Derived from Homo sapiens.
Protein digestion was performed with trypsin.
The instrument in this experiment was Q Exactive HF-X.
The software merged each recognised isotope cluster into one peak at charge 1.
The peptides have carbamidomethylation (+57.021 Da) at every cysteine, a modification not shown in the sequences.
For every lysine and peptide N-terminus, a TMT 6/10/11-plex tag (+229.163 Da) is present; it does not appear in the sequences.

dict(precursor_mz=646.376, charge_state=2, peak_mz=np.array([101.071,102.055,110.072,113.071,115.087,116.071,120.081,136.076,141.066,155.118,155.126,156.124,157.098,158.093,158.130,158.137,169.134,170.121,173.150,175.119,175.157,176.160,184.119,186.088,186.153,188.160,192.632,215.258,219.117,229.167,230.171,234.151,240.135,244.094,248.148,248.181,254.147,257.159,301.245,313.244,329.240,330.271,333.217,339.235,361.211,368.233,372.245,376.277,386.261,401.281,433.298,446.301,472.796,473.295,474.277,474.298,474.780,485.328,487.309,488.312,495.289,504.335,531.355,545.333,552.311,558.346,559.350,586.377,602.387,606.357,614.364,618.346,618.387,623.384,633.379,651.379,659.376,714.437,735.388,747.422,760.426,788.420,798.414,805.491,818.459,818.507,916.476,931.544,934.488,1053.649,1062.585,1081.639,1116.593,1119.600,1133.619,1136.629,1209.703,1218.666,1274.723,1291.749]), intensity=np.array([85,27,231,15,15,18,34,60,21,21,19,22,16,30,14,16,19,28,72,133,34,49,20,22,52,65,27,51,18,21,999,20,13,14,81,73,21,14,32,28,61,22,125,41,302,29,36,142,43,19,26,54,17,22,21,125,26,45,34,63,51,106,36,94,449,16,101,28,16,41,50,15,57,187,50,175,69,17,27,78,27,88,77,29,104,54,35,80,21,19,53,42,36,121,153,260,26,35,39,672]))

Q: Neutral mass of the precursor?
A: With 1.00728 as the proton mass, (m/z − 1.00728) × 2 = 1290.737 Da.

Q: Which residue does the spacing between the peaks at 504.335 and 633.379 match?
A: The step is 129.044; glutamate (E) has residue mass 129.043 and matches it.

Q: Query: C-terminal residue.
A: K, that is, lysine.

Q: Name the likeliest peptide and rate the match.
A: MIANEQK (prob. 0.99)

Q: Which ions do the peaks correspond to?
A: 101.071 Imm-Q, 102.055 Imm-E, 230.171 tag ion, 333.217 a1, 361.211 b1, 376.277 y1, 446.301 a2, 474.298 b2, 487.309 y2-NH3, 504.335 y2, 545.333 b3, 633.379 y3, 659.376 b4, 747.422 y4, 760.426 a5, 788.420 b5, 818.459 y5, 916.476 b6, 931.544 y6, 1291.749 precursor

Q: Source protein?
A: Ubiquitin carboxyl-terminal hydrolase 48 (USP48, Q86UV5), residues 711 to 717.